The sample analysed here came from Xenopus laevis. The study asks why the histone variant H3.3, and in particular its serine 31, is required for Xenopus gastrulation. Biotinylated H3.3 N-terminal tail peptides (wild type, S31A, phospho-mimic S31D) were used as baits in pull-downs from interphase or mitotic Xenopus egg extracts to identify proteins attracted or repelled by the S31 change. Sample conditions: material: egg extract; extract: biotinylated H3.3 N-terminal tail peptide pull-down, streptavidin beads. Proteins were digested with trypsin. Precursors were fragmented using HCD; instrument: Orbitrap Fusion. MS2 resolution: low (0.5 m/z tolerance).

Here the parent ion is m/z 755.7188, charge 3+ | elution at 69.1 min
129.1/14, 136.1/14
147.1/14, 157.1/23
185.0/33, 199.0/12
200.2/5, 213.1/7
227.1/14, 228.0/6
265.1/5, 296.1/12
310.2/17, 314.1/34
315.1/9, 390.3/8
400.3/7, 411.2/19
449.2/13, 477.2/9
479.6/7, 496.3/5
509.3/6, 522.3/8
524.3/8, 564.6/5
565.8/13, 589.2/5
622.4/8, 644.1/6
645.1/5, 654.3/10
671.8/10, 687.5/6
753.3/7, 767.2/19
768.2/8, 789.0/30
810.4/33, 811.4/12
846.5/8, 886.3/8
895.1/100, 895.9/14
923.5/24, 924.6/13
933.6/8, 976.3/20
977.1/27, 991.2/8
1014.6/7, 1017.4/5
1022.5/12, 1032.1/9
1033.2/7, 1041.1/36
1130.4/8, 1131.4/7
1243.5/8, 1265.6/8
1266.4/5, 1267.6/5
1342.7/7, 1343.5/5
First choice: SPEYPDGRDIIVIGNDITYK 99%
Monoisotopic mass: 2264.1325 Da
Precursor mass error: +0.9 ppm
Backbone bonds with an ion: 15 of 19
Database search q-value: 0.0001
Labelled peaks: 147.1: y1 | 310.2: y2 | 411.2: y3 | 524.3: y4 | 753.3: y6 | 810.4: y7 | 923.5: y8 | 1022.5: y9 | 789.0: y14²⁺ | 846.5: y15²⁺ | 895.1: y16²⁺ | 976.3: y17²⁺ | 1041.1: y18²⁺ | 185.0: b2 | 314.1: b3 | 477.2: b4 | 1017.4: b9 | 509.3: b9²⁺ | 1130.4: b10 | 565.8: b10²⁺ | 1243.5: b11 | 1342.7: b12 | 671.8: b12²⁺ | 129.1: y1-H2O | 1032.1: y18-H2O²⁺ | 296.1: b3-H2O | 157.1: a2 | 449.2: a4 | 136.1: imm Y | 811.4: y7+i | 924.6: y8+i | 1343.5: b12+i